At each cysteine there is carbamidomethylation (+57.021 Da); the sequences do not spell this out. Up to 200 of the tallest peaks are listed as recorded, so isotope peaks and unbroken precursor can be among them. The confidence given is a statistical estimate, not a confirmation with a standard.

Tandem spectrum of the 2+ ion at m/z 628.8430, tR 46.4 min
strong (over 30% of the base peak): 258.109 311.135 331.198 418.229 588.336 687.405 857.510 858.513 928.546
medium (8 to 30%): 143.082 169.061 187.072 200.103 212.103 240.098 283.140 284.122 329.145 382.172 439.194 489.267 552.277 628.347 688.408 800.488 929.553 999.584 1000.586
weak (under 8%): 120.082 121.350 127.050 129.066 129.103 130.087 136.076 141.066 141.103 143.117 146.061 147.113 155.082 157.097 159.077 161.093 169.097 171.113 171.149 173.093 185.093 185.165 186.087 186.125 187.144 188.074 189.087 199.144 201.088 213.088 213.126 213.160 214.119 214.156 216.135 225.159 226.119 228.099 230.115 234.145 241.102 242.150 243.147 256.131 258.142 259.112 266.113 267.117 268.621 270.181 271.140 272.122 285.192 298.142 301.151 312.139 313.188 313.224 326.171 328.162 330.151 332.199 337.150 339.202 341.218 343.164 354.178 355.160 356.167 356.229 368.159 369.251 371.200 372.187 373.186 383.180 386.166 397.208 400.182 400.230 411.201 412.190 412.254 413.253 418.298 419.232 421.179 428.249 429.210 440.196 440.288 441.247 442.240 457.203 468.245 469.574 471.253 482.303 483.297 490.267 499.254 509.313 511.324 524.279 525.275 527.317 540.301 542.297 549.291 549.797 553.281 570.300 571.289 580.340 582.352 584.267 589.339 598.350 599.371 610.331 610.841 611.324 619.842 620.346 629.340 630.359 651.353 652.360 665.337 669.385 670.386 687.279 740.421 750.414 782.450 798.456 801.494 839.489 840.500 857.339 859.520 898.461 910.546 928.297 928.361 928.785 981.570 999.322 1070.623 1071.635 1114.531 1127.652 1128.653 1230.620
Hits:
1) EGAAAGIVVASPSK	secure, 99%
Theoretical neutral mass: 1255.6772 Da
Matched intensity: 78%
Protein: glucan 1,4-alpha-glucosidase (AO090003000321, Q2ULP9)
Residues: 57-70
Organism: Aspergillus oryzae
Specificity: one end was not made by the enzyme
Order not shown by the fragments: none
Peak identities: int(GA) = 129.066 | y1-H2O = 129.103 | y1-NH3 = 130.087 | int(AA) = 143.082 | int(GI-CO) = 143.117 | y1 = 147.113 | int(SP-CO) = 157.097 | a2 = 159.077 | b2-H2O = 169.061 | int(GI) = 171.113 | int(VV-CO) = 171.149 | int(SP) = 185.093 | int(IV-CO) = 185.165 | b2 = 187.072 | b2 M+1 = 188.074 | int(VV) = 199.144 | int(GAA) = 200.103 | int(IV) = 213.160 | int(AAA) = 214.119 | y2-H2O = 216.135 | a3 = 230.115 | y2 = 234.145 | b3-H2O = 240.098 | b3-H2O M+1 = 241.102 | int(AGI) = 242.150 | int(ASP) = 256.131 | b3 = 258.109 | b3 M+1 = 259.112 | int(GIV) = 270.181 | int(GAAA) = 271.140 | a4 = 301.151 | b4-H2O = 311.135 | b4-H2O M+1 = 312.139 | y3-H2O = 313.188 | b4 = 329.145 | b4 M+1 = 330.151 | y3 = 331.198 | y3 M+1 = 332.199 | int(AGIV) = 341.218 | int(ASPS) = 343.164 | int(GIVV) = 369.251 | a5 = 372.187 | b5-H2O = 382.172 | b5 = 400.182 | y4 = 418.229 | y4 M+1 = 419.232 | a6 = 429.210 | b6-H2O = 439.194 | b6-H2O M+1 = 440.196 | b6 = 457.203 | y5-H2O = 471.253 | y5 = 489.267 | y5 M+1 = 490.267 | b7-H2O = 552.277 | b7-H2O M+1 = 553.281 | y6 = 588.336 | y6 M+1 = 589.339 | prec-H2O(2+) = 619.842 | prec-H2O(2+) M+1 = 620.346 | y7 = 687.405 | y7 M+1 = 688.408 | b9-H2O = 750.414 | y8 = 800.488 | y8 M+1 = 801.494 | y9 = 857.510 | y9 M+1 = 858.513 | y9 M+2 = 859.520 | y10 = 928.546 | y10 M+1 = 929.553 | y11-H2O = 981.570 | y11 = 999.584 | y11 M+1 = 1000.586 | y12 = 1070.623 | y12 M+1 = 1071.635 | y13 = 1127.652 | y13 M+1 = 1128.653

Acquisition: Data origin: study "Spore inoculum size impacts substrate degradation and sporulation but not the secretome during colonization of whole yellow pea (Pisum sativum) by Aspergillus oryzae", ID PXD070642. Species listed for the study: Lathyrus oleraceus and Aspergillus oryzae RIB40. Conditions of this sample: material: aqueous extract of colonized pea; time: 7 days; medium: whole yellow pea (solid-state fermentation). Proteins were subjected to digestion with trypsin. Source instrument: Orbitrap Exploris 480.